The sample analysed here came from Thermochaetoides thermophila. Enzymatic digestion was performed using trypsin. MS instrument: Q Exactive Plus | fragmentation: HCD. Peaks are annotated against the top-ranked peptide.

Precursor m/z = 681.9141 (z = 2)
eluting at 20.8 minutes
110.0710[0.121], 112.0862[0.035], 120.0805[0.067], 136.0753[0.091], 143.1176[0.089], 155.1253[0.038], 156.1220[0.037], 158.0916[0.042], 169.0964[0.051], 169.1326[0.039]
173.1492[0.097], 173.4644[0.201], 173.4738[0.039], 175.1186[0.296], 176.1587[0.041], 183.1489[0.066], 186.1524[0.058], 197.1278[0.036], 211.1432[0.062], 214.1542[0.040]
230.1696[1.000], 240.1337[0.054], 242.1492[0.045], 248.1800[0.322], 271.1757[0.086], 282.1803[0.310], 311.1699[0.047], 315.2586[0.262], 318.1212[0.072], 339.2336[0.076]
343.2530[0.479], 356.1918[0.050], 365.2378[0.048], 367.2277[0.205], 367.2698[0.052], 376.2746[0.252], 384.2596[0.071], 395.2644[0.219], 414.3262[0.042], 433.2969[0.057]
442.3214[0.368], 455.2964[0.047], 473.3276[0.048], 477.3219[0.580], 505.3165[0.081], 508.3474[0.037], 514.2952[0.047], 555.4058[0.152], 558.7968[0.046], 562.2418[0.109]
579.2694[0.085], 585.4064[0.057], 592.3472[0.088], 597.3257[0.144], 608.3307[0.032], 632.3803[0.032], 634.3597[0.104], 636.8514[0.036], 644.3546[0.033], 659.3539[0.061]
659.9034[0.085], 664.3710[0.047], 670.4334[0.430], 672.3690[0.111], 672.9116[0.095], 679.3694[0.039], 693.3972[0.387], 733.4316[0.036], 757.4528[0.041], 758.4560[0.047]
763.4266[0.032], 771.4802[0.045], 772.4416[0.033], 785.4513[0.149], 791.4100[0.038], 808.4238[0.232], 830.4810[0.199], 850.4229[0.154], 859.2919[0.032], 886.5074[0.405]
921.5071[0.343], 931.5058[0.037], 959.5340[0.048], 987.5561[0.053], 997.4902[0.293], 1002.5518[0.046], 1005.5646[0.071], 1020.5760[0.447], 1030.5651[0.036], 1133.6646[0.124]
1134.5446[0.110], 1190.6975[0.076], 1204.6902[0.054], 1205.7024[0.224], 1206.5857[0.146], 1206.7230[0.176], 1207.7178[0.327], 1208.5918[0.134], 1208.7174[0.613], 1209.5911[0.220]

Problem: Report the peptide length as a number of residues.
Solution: The peptide is 8 residues long.

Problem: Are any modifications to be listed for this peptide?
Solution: Yes. Modification(s): a TMT 6/10/11-plex tag on the N-terminus and a TMT 6/10/11-plex tag on K8.

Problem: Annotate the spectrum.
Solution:
ion	m/z
y1	376.27
y2	477.32
y3	592.35
y4	693.40
y5	808.42
y6	921.51
y7	1020.58
b1	343.25
b2	442.32
b3	555.41
b4	670.43
b5	771.48
b6	886.51
b7	987.56
a1	315.26
a2	414.33
precursor-H2O^2	672.91
tag ion	230.17

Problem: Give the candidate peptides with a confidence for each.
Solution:
- (tmt)-IVLDTDTK(tmt) | firm
Further peaks fit a co-eluting peptide: (tmt)-HFGTLPFC(cam)R, 2+, precursor 682.36. Ions: y1 175.12, b2 514.30, y4 579.27, b4 672.37, b5 785.45, y7 850.42, y8 997.49